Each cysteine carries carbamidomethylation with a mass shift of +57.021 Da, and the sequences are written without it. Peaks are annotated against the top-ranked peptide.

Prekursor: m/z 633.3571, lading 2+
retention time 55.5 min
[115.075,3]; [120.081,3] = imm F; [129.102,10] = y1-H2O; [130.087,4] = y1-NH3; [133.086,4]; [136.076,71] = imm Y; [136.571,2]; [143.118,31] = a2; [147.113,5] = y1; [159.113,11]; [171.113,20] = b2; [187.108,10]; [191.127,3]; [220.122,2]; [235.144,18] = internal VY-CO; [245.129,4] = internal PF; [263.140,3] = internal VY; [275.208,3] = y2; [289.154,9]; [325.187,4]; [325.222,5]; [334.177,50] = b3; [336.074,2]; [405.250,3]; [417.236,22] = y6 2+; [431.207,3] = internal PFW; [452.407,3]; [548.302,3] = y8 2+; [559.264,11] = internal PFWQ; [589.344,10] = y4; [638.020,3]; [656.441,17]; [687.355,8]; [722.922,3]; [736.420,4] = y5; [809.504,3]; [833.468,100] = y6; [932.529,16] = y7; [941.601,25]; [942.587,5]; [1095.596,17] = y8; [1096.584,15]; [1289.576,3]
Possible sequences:
- AVYVPFWQKK (prob. 0.99)
Mods: none
Formula: C64H92N14O13
Calculated mass: 1264.6968 Da
Explained intensity: 74%
Bond coverage: 7 of 9
Protein's organism: Homo sapiens

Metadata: The sample under study is from Homo sapiens. The peptide ions were fragmented by HCD.